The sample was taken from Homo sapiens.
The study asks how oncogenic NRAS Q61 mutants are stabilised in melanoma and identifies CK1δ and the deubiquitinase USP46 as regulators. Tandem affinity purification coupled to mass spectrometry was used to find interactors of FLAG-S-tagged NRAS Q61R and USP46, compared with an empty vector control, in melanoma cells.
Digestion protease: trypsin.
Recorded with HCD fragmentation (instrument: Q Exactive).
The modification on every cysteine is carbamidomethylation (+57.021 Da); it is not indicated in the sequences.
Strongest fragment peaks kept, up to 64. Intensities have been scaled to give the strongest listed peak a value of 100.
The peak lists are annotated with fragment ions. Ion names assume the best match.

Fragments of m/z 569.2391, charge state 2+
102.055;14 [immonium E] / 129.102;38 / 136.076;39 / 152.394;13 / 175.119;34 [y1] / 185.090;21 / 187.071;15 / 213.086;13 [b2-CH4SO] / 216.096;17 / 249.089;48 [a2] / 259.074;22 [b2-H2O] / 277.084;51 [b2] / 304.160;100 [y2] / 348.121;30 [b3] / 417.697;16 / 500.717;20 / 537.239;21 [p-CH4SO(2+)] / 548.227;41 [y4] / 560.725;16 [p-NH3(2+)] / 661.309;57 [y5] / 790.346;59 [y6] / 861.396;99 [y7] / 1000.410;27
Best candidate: M[Oxidation]EAELEDER
Reliability: 99%
Other candidates: nothing close
Molecular formula: C44H72N12O21S
Calculated mass: 1136.4656 Da
Precursor error: -1.7 ppm
Explained intensity: 75%
Source protein: Myosin-9 (MYH9, P35579)
Position in protein: 1594-1602
Taxon: Homo sapiens
Precursor neutral mass: 1136.464 Da
Termini: one end was not made by the enzyme